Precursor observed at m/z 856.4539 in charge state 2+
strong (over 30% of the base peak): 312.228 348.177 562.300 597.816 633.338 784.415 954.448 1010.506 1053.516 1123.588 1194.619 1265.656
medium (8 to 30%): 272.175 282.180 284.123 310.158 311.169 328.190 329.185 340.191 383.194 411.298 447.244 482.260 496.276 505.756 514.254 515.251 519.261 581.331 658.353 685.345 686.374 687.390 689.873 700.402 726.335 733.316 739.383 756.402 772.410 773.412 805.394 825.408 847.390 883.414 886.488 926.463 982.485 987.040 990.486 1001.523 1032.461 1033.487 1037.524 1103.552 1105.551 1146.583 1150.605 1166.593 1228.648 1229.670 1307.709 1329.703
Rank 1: VLVVEDEPEIAAVLSE
P(correct): 99%
Modifications: none | Chemical formula: C76H126N16O28 | Calculated mass: 1710.8927 Da | Precursor error: +0.3 ppm | Intensity explained: 28% | Backbone bonds with an ion: 8 of 15 | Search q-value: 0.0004 | Peptide ends: one end was not made by the enzyme | Residues whose order the peaks leave open: V1-V3, E5-E7, P8-E9, L14-E16
Ion assignments: y3 = 348.177, y4 = 447.244, b3 = 312.228, b4 = 411.298, b7 = 784.415, b9 = 1010.506, b10 = 1123.588, b11 = 1194.619, b12 = 1265.656, int(PEIAA) = 482.260, int(PEIAAV) = 581.331

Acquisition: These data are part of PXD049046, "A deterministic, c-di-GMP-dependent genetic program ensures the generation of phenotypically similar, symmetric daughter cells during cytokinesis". The sample under study is from Myxococcus xanthus. The sample: material: cells; treatment: biotin 100 µM and cephalexin 35 µg/ml; time: 4 h; medium: 1% CTT liquid medium; extract: streptavidin enrichment of biotinylated proteins, on-bead tryptic digest. The proteins underwent trypsin digestion. Acquisition: HCD on Orbitrap Exploris 480.